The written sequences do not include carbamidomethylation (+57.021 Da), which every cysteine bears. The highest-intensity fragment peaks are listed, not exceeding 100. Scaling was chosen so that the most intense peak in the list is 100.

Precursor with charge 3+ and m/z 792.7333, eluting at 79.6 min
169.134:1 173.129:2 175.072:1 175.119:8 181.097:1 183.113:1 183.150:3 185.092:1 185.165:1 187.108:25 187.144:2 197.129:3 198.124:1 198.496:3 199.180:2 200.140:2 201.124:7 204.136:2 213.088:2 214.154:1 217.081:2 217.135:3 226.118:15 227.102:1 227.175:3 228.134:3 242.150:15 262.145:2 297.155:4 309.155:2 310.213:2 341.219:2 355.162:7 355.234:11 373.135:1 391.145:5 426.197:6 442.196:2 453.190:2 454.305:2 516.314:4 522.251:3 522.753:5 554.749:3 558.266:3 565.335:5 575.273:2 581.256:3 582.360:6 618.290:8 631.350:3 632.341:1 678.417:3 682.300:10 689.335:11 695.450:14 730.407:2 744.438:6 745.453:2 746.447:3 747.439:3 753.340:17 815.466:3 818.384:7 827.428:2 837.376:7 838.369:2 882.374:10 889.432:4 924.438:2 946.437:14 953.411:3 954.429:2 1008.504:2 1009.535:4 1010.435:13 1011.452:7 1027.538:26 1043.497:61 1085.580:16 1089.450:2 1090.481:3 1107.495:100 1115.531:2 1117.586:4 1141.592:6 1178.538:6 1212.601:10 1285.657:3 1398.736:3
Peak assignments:
173.13: IS-CO internal
175.07: SS internal
175.12: y1+
183.11: IS-H2O internal
199.18: LL-CO internal
200.14: LN-CO internal
201.12: IS internal
214.15: a2+
217.08: TD internal
226.12: APG internal
227.10: y3++
227.18: LL internal
228.13: LN internal
242.15: b2+
297.16: APGA internal
341.22: LLN internal
355.16: PGAE internal
355.23: b3+
391.15: SSTD internal
426.20: PGAEA internal
453.19: y3+
454.31: LLNI internal
565.34: b5-NH3+
581.26: y4+
582.36: b5+
678.42: b6-NH3+
682.30: y5+
689.34: y6-CH4SO+
695.45: b6+
753.34: y6+
818.38: y7-CH4SO+
882.37: y7+
946.44: y18-NH3++
953.41: y8+
1010.44: y9+
1043.50: y10-CH4SO+
1085.58: b10+
1090.48: y10-NH3+
1107.50: y10+
1178.54: y11+
Hits:
- LQLLNISSTDIAPGAEATQM[+15.9949]MR [low, 50%]
- LQLLNISSTDIAPGAEATQMM[+15.9949]R [low, 45%]
Same sequence; the site is what is uncertain.
Observed mass: 2375.178 Da

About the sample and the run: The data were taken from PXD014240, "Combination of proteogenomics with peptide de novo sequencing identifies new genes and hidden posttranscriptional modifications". Sample from Sordaria macrospora. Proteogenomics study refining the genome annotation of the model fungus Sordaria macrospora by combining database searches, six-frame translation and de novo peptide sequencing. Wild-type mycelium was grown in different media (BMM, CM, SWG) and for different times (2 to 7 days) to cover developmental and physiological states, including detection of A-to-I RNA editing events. The sample: strain: R19027 (wild type); genotype: wild type; genome: PRJNA391581; material: mycelium; time: 7 days; medium: BMM liquid medium; method: trypsin digestion, pH 8. Digested with trypsin.